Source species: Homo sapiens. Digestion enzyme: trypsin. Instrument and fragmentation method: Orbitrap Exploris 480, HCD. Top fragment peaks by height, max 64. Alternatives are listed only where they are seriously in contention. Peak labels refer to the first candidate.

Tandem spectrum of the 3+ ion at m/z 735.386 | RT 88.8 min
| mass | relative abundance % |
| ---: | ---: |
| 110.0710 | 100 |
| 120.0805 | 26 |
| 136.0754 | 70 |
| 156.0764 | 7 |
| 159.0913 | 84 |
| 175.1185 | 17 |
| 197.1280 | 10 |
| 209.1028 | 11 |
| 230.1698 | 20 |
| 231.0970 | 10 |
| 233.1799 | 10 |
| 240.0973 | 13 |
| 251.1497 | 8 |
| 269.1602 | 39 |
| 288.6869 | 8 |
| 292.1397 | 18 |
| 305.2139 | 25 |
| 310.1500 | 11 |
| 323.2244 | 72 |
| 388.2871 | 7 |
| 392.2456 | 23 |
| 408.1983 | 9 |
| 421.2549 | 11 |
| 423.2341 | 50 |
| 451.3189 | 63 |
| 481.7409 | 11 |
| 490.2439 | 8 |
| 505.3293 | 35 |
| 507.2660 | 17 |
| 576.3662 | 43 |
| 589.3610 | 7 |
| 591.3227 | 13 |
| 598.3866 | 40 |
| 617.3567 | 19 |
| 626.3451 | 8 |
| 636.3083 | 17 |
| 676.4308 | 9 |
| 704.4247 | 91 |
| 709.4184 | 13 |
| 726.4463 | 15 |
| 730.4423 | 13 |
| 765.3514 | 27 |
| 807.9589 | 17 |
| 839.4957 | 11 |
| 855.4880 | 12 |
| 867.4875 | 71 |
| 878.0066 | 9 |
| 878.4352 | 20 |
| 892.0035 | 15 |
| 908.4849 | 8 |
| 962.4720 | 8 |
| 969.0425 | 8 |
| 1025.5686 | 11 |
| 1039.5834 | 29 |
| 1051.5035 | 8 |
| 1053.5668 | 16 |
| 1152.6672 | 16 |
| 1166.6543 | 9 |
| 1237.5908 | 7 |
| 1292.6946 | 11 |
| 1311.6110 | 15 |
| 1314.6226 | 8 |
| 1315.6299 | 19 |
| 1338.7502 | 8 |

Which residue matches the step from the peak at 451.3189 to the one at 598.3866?
The gap comes to 147.0677. The residue that fits is phenylalanine (F), residue mass 147.0684.

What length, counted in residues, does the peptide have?
A total of 16 residues.

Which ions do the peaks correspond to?
immonium H 110.0710, immonium F 120.0805, b2 209.1028, tag ion 305.2139, b4 408.1983, y1 451.3189, b9^2 490.2439, b5 507.2660, y2 598.3866, b6 636.3083, y3-NH3 709.4184, y3 726.4463, b7 765.3514, y4 855.4880, b8 878.4352

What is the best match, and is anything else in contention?
HAQAVEELTEQLEQFK(+304.21) [99%]

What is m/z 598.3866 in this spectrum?
The ion at m/z 598.3866 is y2, corresponding to the last 2 residues (FK), charge 1+.

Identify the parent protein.
Myosin-11 (MYH11, P35749), residues 1201 to 1216.